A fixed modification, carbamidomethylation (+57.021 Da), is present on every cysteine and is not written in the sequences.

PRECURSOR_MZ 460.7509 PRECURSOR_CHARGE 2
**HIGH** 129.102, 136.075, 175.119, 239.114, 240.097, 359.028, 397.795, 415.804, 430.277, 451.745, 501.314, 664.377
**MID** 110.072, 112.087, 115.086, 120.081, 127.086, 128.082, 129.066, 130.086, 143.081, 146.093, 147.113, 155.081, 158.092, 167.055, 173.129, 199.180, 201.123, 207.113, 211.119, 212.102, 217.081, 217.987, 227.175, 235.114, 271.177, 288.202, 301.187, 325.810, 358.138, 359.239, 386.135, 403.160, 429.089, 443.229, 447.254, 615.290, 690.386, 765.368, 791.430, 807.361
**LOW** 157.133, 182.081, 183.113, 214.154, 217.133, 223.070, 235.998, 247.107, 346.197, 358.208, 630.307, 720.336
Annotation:
175.119 → y1
288.202 → y2
359.239 → y3
430.277 → y4
501.314 → y5
664.377 → y6
158.092 → y1-NH3
271.177 → y2-NH3
239.114 → b2-H2O
240.097 → b2-NH3
403.160 → b3-NH3
615.290 → b6-H2O
451.745 → prec-H2O(2+)
115.086 → internal AA-CO
143.081 → internal AA
112.087 → Imm-R-NH3
136.075 → Imm-Y
Top hit: QQYAAALR [almost certain, 99%]
Formula: C40H65N13O12 | Theoretical neutral mass: 919.4876 Da | Intensity explained: 45% | Bonds covered: 6 of 7 | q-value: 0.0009 | Residues the ladder does not order: none

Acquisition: The digesting enzyme was trypsin. Fragmentation was carried out by HCD, with Q Exactive as the instrument.